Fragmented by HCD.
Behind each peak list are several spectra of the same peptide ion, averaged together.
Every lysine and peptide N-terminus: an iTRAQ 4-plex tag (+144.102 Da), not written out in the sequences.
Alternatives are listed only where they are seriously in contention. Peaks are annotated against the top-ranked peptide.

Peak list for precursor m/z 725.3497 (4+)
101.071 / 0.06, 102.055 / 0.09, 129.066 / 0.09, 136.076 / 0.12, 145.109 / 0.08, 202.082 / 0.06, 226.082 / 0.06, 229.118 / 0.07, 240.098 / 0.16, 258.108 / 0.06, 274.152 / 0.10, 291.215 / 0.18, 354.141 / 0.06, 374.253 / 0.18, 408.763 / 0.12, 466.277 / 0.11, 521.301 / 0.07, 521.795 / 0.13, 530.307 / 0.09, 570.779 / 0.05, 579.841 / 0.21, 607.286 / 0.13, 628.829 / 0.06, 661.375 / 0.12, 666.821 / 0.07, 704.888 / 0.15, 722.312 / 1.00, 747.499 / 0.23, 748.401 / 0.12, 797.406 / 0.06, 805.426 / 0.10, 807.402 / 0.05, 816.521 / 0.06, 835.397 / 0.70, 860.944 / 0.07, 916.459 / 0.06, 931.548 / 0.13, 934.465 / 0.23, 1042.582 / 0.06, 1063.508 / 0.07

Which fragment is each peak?
291.22 y_1+ | 747.50 y_4+ | 374.25 y_4++ | 628.83 y_8++ | 274.15 b_1+ | 607.29 b_4+ | 722.31 b_5+ | 835.40 b_6+ | 934.47 b_7+ | 1063.51 b_8+ | 816.52 y_5-H3PO4+ | 408.76 y_5-H3PO4++ | 931.55 y_6-H3PO4+ | 466.28 y_6-H3PO4++ | 530.31 y_7-H3PO4++ | 570.78 y_7-NH3++ | 579.84 y_8-H3PO4++ | 661.38 y_9-H3PO4++ | 704.89 y_10-H3PO4++ | 748.40 y_11-H3PO4++ | 805.43 y_12-H3PO4++ | 916.46 b_7-H2O+ | 807.40 a_6+ | 202.08 internal-NS | 229.12 internal-DL | 240.10 internal-EQ-H2O | 258.11 internal-EQ | 101.07 Q immonium | 102.06 E immonium | 136.08 Y immonium | 145.11 intact tag

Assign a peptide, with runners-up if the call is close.
EFGEDLVEQNSSYVQDS[Phospho]PSKK (confident, 99%)

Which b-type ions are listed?
b1, b4, b5, b6, b7 and b8.

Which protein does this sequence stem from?
mRNA cap guanine-N(7) methyltransferase (Rnmt, Q9D0L8), residues 48 to 68.

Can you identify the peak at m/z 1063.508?
m/z 1063.508: b_8+, the first 8 residues (EFGEDLVE), charge 1+.